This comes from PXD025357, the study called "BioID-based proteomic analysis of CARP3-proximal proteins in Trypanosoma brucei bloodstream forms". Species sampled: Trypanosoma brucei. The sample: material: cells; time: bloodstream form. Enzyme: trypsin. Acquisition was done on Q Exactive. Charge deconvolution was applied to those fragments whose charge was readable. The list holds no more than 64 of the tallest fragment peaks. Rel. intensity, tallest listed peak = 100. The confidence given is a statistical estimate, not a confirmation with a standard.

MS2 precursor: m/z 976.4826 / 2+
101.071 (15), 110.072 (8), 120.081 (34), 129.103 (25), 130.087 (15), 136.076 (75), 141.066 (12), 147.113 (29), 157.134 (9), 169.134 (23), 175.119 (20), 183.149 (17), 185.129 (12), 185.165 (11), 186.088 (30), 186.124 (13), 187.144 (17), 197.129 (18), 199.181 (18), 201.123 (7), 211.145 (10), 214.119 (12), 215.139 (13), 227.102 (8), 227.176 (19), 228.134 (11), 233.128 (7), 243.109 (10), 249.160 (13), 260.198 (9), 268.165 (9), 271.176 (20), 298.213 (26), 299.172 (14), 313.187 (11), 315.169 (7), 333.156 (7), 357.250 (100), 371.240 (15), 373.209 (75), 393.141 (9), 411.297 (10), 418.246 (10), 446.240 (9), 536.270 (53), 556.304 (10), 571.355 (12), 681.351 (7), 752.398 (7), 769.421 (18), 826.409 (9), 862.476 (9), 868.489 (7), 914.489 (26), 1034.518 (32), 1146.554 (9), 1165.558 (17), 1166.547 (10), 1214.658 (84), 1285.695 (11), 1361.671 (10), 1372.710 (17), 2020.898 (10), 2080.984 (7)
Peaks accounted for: y1 = 175.119, y3 = 371.240, y5 = 571.355, y11 = 1214.658, y12 = 1285.695, y13 = 1372.710, y14^2 = 752.398, a2 = 249.160, F immonium = 120.081, Y immonium = 136.076
Top candidate: YLDGMSAPLNFGDSIPVR
Match confidence: 0.90
Mods: none; Elemental formula: C87H134N22O27S; Calculated mass: 1950.9509 Da; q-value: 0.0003; Source protein: Argonaute-like protein (Tb10.406.0020, Q389P5); Residues: 527-544; Order not fixed by the main ion series: Y1-G4, P8-D13, S14-I15, P16-V17